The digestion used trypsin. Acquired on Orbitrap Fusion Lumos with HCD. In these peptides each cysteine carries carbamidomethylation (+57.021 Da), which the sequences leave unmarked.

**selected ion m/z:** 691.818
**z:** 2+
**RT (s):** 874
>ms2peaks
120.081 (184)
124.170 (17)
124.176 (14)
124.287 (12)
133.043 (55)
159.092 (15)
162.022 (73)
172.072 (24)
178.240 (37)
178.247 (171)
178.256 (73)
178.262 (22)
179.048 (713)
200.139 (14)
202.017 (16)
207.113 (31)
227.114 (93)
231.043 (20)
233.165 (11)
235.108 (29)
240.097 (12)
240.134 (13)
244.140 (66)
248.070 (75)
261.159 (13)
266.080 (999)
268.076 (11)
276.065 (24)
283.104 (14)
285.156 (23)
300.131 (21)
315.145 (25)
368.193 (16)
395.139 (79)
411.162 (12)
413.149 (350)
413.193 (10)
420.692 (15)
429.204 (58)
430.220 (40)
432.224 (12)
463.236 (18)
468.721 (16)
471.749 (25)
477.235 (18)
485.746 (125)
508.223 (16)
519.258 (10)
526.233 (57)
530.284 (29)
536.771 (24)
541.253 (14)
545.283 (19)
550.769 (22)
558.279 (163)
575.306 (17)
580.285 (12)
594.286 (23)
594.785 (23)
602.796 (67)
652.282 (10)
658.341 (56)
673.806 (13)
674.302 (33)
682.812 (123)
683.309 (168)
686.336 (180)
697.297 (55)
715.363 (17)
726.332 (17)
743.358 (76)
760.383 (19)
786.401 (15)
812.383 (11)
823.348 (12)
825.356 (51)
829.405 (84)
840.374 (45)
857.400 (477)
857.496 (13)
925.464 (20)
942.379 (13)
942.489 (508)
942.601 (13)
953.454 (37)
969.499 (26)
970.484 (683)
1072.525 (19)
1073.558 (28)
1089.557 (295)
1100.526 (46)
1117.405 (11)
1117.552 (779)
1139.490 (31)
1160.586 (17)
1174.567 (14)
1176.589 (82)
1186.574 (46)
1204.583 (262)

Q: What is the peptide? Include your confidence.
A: SRWQQGNIFSC
Reliability: 99%

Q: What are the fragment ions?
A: 120.081 immonium F, 133.043 immonium C(cam), 159.092 immonium W, 172.072 internal GN, 179.048 y1, 207.113 internal FS-28, 227.114 b2-17, 233.165 internal IF-28, 235.108 internal FS, 244.140 b2, 248.070 y2-18, 261.159 internal IF, 266.080 y2, 285.156 internal GNI, 300.131 internal QGN, 315.145 internal WQ, 395.139 y3-18, 413.149 y3, 413.193 b3-17, 420.692 b7-17^2, 429.204 b7^2, 430.220 b3, 432.224 internal GNIF, 477.235 b8-17^2, 485.746 b8^2, 508.223 y4-18, 526.233 y4, 530.284 a4, 541.253 b4-17, 550.769 b9-17^2, 558.279 b4, 594.286 b10-17^2, 594.785 b10-17^2+i, 602.796 b10^2, 658.341 a5, 682.812 precursor-18^2, 683.309 precursor-17^2, 686.336 b5, 697.297 y6, 715.363 a6, 726.332 b6-17, 743.358 b6, 825.356 y7, 829.405 a7, 840.374 b7-17, 857.400 b7, 942.489 a8, 953.454 b8-17, 970.484 b8, 1089.557 a9, 1100.526 b9-17, 1117.552 b9, 1139.490 y9, 1176.589 a10, 1186.574 b10-18, 1204.583 b10